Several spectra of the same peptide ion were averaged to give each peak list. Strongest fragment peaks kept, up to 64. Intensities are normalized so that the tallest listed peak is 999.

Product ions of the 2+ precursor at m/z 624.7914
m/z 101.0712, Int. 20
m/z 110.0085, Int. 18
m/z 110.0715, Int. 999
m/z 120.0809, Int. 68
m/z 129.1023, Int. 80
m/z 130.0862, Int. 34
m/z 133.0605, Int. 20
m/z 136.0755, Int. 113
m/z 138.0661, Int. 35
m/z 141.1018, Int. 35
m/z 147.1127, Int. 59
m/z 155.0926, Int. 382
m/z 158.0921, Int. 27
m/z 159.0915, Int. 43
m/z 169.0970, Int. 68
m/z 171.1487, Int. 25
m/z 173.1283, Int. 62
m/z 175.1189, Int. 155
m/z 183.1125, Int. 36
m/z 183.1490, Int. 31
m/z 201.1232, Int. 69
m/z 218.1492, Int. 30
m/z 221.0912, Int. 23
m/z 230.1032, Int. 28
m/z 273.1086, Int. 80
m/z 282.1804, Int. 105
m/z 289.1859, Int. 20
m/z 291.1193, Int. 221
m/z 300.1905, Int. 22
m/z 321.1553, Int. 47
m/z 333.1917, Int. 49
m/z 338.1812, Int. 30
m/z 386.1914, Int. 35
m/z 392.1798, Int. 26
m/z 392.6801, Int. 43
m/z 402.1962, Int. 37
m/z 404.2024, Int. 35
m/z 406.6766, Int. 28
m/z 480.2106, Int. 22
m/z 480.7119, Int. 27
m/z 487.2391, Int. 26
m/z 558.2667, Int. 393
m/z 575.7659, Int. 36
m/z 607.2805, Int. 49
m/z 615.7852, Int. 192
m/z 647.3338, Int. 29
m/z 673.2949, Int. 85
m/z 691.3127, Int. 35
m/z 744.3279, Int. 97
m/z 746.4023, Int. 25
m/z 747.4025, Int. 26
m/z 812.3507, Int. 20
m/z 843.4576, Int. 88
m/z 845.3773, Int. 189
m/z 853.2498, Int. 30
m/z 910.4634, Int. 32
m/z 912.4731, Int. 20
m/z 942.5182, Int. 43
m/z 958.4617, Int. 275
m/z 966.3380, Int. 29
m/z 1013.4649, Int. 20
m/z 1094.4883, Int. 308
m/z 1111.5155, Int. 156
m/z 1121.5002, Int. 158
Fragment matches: 110.0715 is imm(H); 136.0755 is imm(Y); 158.0921 is y1-NH3; 175.1189 is y1; 221.0912 is internal GY; 273.1086 is b2-H2O; 291.1193 is b2; 321.1553 is y2-NH3; 338.1812 is y2; 386.1914 is b3-H2O; 404.2024 is b3; 487.2391 is b4-H2O; 558.2667 is y4; 615.7852 is precursor-H2O^2; 673.2949 is y5; 691.3127 is b6; 744.3279 is y6; 845.3773 is y7; 958.4617 is y8; 1094.4883 is y9-NH3; 1111.5155 is y9
What it could be:
#1 HH[+15.9949]ITADGYYR (very likely, 95%)
#2 H[+15.9949]HITADGYYR (long shot, 5%)
Chemical formula: C55H77N17O17
Bonds covered: 8 of 9
From protein: Large ribosomal subunit protein bL32 (rpmF, P0A7N4)
Protein's organism: Escherichia coli

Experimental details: In terms of species, the sample is from Escherichia coli. Frag. method: HCD.